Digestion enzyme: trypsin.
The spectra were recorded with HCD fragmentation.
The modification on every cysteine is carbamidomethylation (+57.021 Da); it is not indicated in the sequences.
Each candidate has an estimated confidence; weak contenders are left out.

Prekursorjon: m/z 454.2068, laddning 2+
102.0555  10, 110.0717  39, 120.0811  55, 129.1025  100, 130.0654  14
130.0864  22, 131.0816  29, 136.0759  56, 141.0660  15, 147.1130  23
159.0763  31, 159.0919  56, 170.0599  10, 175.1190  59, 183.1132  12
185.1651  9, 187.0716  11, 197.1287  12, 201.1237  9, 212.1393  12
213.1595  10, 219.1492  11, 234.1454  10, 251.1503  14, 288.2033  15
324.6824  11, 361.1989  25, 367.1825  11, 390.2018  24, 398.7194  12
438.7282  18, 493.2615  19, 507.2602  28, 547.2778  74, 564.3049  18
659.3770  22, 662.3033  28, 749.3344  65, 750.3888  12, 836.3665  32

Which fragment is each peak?
131.0816 [a2]; 141.0660 [b2-H2O]; 159.0763 [b2]; 159.0919 [imm(W)]; 175.1190 [y1]; 361.1989 [y2]; 547.2778 [y3]; 662.3033 [y4]; 749.3344 [y5]; 836.3665 [y6]

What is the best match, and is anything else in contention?
  ASSDWWR (prob. 0.99)

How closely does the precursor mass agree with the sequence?
The error is +0.7 ppm relative to the theoretical m/z of 454.2065.